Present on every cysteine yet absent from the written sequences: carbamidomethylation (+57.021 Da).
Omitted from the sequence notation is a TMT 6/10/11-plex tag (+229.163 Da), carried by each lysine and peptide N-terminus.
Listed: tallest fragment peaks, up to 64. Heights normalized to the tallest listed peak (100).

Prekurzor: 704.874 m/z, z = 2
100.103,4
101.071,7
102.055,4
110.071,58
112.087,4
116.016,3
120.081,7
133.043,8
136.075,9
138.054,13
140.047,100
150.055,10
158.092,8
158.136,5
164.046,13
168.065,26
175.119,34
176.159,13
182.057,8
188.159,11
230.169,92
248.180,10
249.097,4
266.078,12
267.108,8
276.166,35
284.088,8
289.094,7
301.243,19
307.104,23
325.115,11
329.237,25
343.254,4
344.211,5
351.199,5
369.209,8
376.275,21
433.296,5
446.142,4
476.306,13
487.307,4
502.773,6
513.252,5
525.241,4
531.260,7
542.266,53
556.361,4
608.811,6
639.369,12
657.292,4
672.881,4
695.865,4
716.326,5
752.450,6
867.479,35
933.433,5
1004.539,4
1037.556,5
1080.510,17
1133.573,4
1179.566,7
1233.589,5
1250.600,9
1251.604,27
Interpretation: VFYIDHETR
Confidence in the match: 0.99
Alternative assignments: none
Modified residues: only the fixed ones; Chemical formula: C62[13C]4H98N15[15N]O18; Monoisotopic mass: 1407.7350 Da; Backbone bonds with an ion: 8 of 8; Protein's organism: Nematostella vectensis; Residues the ladder does not order: none
Peak annotations: tag ion = 230.17; imm(H) = 110.07; y4 = 542.27; b5 = 867.48; y2 = 276.17; y1 = 175.12; b1 = 329.24; a1 = 301.24; y8 = 1080.51; b2 = 476.31; b3 = 639.37; imm(Y) = 136.08; y1-17 = 158.09; internal HE = 267.11; imm(F) = 120.08; b6^2 = 502.77; b4 = 752.45; b8-18^2 = 608.81; y7 = 933.43; imm(R-17) = 112.09; internal HE-18 = 249.10; y5 = 657.29; precursor-18^2 = 695.87; b7 = 1133.57; imm(E) = 102.06; b6 = 1004.54; y4-17 = 525.24

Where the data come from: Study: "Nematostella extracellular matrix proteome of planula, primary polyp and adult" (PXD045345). The sample under study is from Nematostella vectensis. Sample conditions: material: decellularized mesoglea (extracellular matrix). The proteins underwent trypsin digestion. Instrument of acquisition: Q Exactive.